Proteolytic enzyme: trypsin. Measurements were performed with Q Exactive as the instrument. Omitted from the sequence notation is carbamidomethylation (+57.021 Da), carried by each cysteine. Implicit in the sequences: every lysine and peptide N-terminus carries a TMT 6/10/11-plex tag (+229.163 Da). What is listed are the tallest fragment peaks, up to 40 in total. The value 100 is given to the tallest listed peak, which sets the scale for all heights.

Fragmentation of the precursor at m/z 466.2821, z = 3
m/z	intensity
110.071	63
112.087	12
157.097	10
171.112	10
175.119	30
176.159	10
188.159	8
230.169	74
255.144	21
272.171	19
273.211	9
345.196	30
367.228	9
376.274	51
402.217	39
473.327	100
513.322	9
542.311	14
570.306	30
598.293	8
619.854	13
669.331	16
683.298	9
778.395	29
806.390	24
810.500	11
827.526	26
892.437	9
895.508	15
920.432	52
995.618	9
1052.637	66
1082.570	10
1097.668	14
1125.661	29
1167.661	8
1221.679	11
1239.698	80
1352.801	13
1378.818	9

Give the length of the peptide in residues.
9 residues long.

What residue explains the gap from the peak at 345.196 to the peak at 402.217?
The gap equals 57.021 and corresponds to glycine (G), which has a residue mass of 57.021.

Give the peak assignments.
175.12 is y1+ +R, 272.17 is y2+ +P, 827.53 is y5+ +PTK, 995.62 is y7+ +PA, 1052.64 is y8+ +G, 345.20 is b1+ +D, 402.22 is b2+ +G, 570.31 is b4+ +PA, 1125.66 is b7+ +PTK, 255.14 is y2-NH3+, 810.50 is y5-NH3+, 542.31 is a4+, 1097.67 is a7+, 112.09 is immonium R-NH3, 230.17 is cleaved tag

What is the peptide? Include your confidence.
DGPAPTKPR (prob. 0.99)

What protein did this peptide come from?
Uncharacterized protein (NEMVEDRAFT_v1g241438, A7RXV9), residues 90 to 98.

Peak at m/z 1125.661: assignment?
For m/z 1125.661, the assignment is b7+: the first 7 residues (DGPAPTK), charge 1+.

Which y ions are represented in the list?
y1, y2, y5, y7 and y8.

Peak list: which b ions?
b1, b2, b4 and b7.